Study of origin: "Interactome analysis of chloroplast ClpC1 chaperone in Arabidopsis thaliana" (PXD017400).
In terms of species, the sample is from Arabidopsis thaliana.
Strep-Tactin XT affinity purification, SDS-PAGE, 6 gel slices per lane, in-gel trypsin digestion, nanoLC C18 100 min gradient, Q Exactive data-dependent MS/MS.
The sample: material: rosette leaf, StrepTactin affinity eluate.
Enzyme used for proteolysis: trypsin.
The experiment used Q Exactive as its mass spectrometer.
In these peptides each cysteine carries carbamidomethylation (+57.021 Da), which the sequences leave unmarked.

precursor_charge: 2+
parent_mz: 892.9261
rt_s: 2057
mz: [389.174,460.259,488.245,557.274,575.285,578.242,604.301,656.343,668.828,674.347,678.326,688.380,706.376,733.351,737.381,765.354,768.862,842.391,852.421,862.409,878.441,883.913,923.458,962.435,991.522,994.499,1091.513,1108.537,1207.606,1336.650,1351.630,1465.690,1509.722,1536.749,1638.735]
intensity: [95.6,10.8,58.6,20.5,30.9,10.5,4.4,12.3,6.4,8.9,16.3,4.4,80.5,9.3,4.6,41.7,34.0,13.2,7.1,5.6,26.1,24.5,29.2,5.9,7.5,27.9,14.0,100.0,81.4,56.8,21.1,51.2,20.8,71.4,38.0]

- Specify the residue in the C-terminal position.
  It is lysine (K).

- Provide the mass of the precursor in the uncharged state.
  1783.838 Da, obtained as 2 × (m/z − 1.00728).

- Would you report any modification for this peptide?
  Modifications to report: none.

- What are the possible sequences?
  #1 TFAEEVNAAFRDSAEK | high

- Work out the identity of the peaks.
  b5 578.242 | y11++ 604.301 | y12++ 668.828 | y13++ 733.351 | y14++ 768.862 | y15++ 842.391 | y7 852.421 | precursor-H2O++ 883.913 | y8 923.458 | y9 994.499 | y10-NH3 1091.513 | y10 1108.537 | y11 1207.606 | y12 1336.650 | b12 1351.630 | y13 1465.690 | y14 1536.749 | b15 1638.735

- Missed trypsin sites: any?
  The peptide has 1, after R11.

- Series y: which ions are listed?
  y7, y8, y9, y10, y11, y12, y13, y14 and y15.